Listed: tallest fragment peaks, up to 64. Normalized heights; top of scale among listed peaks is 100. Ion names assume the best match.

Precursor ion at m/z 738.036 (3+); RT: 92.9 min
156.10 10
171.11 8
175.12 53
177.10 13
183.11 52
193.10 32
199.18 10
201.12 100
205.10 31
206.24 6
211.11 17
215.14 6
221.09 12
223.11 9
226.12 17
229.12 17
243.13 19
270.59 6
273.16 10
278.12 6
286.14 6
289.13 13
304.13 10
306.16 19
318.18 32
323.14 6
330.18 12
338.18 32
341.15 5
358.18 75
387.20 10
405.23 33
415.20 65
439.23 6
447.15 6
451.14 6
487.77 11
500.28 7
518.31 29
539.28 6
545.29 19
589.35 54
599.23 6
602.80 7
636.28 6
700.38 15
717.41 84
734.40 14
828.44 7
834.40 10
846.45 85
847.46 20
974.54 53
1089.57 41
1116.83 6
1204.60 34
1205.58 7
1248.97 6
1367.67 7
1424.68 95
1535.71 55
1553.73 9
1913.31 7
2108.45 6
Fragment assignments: 175.12: y1 +R, 306.16: y2 +M, 405.23: y3 +V, 518.31: y4 +L, 589.35: y5 +A, 717.41: y6 +Q, 846.45: y7 +E, 974.54: y8 +K, 487.77: y8++, 1089.57: y9 +D, 545.29: y9++, 1204.60: y10 +D, 602.80: y10++, 1424.68: y12 +GY, 1553.73: y13 +E, 229.12: b2 +EV, 289.13: y2-NH3, 700.38: y6-NH3, 828.44: y7-H2O, 1535.71: y13-H2O, 211.11: b2-H2O, 358.18: b3-H2O, 415.20: b4-H2O, 201.12: a2, 171.11: internal GL, 177.10: internal FG-CO, 193.10: internal GY-CO, 205.10: internal FG, 215.14: internal IE-CO, 221.09: internal GY, 243.13: internal IE, 318.18: internal FGL
Proposed peptide: EVFGLIEGYDDKEQALVMR, high
Theoretical neutral mass: 2211.0882 Da
Matched intensity: 77%
Cleavages seen: 13 of 18
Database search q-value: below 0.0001
Precursor neutral mass: 2211.086 Da
Order not shown by the fragments: E1-V2, F3-I6, G8-Y9

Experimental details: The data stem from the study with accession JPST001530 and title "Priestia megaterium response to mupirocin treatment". The origin of the sample is Priestia megaterium NBRC 15308 = ATCC 14581. The study examines the expression of two isoleucyl-tRNA synthetase genes (ileS1, constitutive; ileS2, stress-induced and conferring mupirocin resistance) in Priestia megaterium. Cells were grown under control conditions and with mupirocin, and their proteomes were analysed. Conditions of this sample: strain: NBRC 15308 (ATCC 14581). The protease here was trypsin. Instrument used: Q Exactive.